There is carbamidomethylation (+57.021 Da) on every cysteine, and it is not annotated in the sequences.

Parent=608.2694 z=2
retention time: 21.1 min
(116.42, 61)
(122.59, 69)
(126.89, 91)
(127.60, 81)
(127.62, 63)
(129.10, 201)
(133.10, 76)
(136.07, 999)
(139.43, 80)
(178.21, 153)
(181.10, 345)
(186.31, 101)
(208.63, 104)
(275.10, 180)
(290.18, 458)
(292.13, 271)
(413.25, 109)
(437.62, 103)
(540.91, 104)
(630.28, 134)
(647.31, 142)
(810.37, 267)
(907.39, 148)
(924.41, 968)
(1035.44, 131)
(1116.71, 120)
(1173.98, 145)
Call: YQNYQNDSR[Dimethyl]
Reliability: 0.90
Modifications: dimethylation on R9 | Formula: C51H74N16O19 | Monoisotopic mass: 1214.5316 Da | Cleavages seen: 4 of 8 | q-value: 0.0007 | From protein: SusC-like TonB-dependent receptor (Fjoh_0403, A5FMY7) | Organism: Flavobacterium johnsoniae | Measured neutral mass: 1214.524 Da | Residues whose order the peaks leave open: Y1-Q2, Q5-D7, S8-R9
Matched peaks:
mz,ion
136.07,imm(Y)
275.10,b2-NH3
290.18,y2
292.13,b2
630.28,y5-NH3
647.31,y5
810.37,y6
907.39,y7-NH3
924.41,y7
1035.44,y8-NH3

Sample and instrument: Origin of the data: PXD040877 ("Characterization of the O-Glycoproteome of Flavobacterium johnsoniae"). Sample species: Flavobacterium johnsoniae UW101. Recorded for this sample: strain: UW101; material: soluble fraction; extract: SDS-PAGE gel bands, trypsin digest. The digesting enzyme was trypsin. Instrument used: Orbitrap Fusion Lumos.